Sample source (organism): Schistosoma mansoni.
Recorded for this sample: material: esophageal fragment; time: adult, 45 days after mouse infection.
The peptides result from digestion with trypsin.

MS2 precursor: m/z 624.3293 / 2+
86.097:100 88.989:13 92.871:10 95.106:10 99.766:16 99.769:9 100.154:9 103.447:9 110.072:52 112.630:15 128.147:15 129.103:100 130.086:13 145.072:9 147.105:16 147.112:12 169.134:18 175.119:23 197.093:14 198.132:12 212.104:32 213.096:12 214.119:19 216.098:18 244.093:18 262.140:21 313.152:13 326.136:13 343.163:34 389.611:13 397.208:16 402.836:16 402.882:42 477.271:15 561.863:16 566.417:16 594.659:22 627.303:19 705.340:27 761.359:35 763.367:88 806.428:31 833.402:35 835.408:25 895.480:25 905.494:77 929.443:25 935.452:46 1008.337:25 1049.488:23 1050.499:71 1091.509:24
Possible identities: {"VNEVETVSKDK": "99%"}
Modifications: none; Molecular formula: C52H90N14O21; Precursor error: +2.8 ppm; Share of listed intensity explained: 25%; Bonds covered: 6 of 10; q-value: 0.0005; Observed mass: 1246.644 Da; Residues whose order the peaks leave open: V1-N2, E5-V7, S8-K9
Labelled peaks: y1-H2O 129.10, y8 905.49, b3 343.16, y7 806.43, y2 262.14, b2 214.12, y4 477.27, b2-NH3 197.09, b3-NH3 326.14, y1-NH3 130.09, y1 147.11